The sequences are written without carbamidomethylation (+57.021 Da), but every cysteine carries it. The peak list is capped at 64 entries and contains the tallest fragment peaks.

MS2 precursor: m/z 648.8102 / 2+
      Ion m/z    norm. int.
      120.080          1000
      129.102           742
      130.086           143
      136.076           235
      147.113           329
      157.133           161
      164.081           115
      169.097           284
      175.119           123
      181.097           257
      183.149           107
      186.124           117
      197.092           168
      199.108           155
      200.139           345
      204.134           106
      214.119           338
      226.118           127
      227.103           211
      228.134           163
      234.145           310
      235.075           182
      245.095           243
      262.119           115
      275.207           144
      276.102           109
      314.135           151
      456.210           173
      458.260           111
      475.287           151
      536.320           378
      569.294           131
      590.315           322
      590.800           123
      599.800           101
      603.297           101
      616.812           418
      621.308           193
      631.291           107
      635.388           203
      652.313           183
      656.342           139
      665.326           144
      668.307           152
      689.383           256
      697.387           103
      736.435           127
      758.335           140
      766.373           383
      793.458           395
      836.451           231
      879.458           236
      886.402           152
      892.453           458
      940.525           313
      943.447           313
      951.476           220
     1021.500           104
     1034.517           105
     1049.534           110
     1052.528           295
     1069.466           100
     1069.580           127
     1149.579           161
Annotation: y1 (147.11); y2 (234.15); y4 (475.29); y5 (590.32); y6 (689.38); y7 (836.45); y8 (951.48); y9 (1052.53); y10 (1149.58); b2 (245.10); y1-H2O (129.10); y1-NH3 (130.09); y4-NH3 (458.26); y9-H2O (1034.52); b2-CH4SO (181.10); b7-CH4SO (758.34); prec-CH4SO²⁺ (616.81); internal-PTD (314.14); Imm-F (120.08)
Match: M(ox)PTDFVDQLSK
Confidence: 99%
Modifications: oxidation on M1
Precursor error: -0.7 ppm
Intensity explained: 40%
Backbone bonds with an ion: 9 of 10
Source protein: Zinc metalloprotease (Fjoh_1159, A5FKS9)
Position in protein: 198-208
Species: Flavobacterium johnsoniae

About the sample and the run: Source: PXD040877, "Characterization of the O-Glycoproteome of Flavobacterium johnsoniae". Taxonomy: Flavobacterium johnsoniae UW101. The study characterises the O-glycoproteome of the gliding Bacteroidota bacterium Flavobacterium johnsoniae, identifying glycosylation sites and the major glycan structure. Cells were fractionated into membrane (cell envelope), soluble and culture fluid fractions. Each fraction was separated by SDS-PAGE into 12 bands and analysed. Recorded for this sample: strain: UW101; extract: SDS-PAGE gel bands, trypsin digest. Protease for the digest: trypsin. The spectra were recorded on Orbitrap Fusion Lumos.